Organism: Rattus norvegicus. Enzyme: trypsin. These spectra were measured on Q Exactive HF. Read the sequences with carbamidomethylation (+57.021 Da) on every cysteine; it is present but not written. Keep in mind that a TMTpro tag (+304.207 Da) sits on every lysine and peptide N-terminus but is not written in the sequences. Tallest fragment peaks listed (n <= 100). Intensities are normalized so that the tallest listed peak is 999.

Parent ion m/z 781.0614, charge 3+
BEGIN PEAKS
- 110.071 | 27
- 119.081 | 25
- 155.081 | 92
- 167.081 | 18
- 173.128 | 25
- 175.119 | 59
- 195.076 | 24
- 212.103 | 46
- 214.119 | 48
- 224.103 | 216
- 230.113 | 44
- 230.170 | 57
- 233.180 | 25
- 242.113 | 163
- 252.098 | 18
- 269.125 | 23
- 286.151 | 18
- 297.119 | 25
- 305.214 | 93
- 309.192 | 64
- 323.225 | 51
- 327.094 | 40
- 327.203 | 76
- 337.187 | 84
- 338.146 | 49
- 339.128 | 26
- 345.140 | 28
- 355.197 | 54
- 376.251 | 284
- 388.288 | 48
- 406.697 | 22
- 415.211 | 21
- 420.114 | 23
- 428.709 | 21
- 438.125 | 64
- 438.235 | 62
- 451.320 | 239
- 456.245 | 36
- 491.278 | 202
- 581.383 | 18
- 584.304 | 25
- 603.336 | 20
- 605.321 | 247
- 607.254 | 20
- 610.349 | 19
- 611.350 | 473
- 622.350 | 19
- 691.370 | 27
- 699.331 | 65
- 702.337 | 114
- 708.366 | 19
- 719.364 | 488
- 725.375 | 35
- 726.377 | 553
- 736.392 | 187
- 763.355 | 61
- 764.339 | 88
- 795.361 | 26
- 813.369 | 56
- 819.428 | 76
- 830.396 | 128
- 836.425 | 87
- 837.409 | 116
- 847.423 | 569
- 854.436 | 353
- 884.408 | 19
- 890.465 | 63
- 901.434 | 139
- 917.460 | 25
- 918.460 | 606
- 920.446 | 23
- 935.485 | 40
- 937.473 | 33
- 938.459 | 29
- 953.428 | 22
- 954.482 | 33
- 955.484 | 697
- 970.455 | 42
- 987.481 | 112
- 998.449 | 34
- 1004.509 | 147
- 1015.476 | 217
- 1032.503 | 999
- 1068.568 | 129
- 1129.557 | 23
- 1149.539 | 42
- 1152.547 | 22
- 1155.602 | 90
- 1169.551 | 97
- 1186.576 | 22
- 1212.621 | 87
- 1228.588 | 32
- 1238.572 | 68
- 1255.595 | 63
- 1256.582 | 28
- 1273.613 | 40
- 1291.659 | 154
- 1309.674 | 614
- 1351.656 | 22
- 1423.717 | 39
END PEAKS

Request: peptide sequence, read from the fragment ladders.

Precursor at m/z 781.0614 and 3+, hence neutral mass 2340.162 Da.

With water plus a proton (19.018) as the starting point, the y ladder from the C-terminus reads:
y1 451.320: +432.302 = K(+304.21)
y2 611.350: +160.030 = C(+57.02)
y3 726.377: +115.027 = D
y4 854.436: +128.059 = Q
y5 955.484: +101.048 = T
y6 1068.568: +113.084 = L/I
y7 1155.602: +87.034 = S
y8 1212.621: +57.019 = G
y9 1309.674: +97.053 = P
y10 1423.717: +114.043 = N
Subtract the last y ion from the whole peptide (MH+): 917.45 = unidentified residues

In the b series, reading runs from the N-terminus and begins at a proton (1.007):
b1 376.251: +375.244 = A with the terminal +304.21
b2 491.278: +115.027 = D
b3 605.321: +114.043 = N
b4 719.364: +114.043 = N
b5 847.423: +128.059 = Q
b6 918.460: +71.037 = A
b7 1032.503: +114.043 = N
b8 1129.557: +97.054 = P
b9 1186.576: +57.019 = G
b10 1273.613: +87.037 = S

ADNNQANPGSITQDCK matches; calculated mass 2340.163 Da. Note that the steps do not separate L from I.

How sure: 99%
Fragment assignments:
* 155.081 = PG internal
* 212.103 = NP internal
* 224.103 = PGS-H2O internal
* 230.113 = TQ internal
* 242.113 = PGS internal
* 269.125 = NPG internal
* 305.214 = tag ion
* 345.140 = TQD internal
* 355.197 = PGSI internal
* 376.251 = b1
* 451.320 = y1
* 456.245 = PGSIT internal
* 491.278 = b2
* 584.304 = PGSITQ internal
* 605.321 = b3
* 611.350 = y2
* 691.370 = a4
* 702.337 = b4-NH3
* 708.366 = y3-H2O
* 719.364 = b4
* 726.377 = y3
* 819.428 = a5
* 830.396 = b5-NH3
* 836.425 = y4-H2O
* 837.409 = y4-NH3
* 847.423 = b5
* 854.436 = y4
* 890.465 = a6
* 901.434 = b6-NH3
* 918.460 = b6
* 937.473 = y5-H2O
* 938.459 = y5-NH3
* 955.484 = y5
* 1004.509 = a7
* 1015.476 = b7-NH3
* 1032.503 = b7
* 1068.568 = y6
* 1129.557 = b8
* 1155.602 = y7
* 1169.551 = b9-NH3
* 1186.576 = b9
* 1212.621 = y8
* 1255.595 = b10-H2O
* 1256.582 = b10-NH3
* 1273.613 = b10
* 1291.659 = y9-H2O
* 1309.674 = y9
* 1423.717 = y10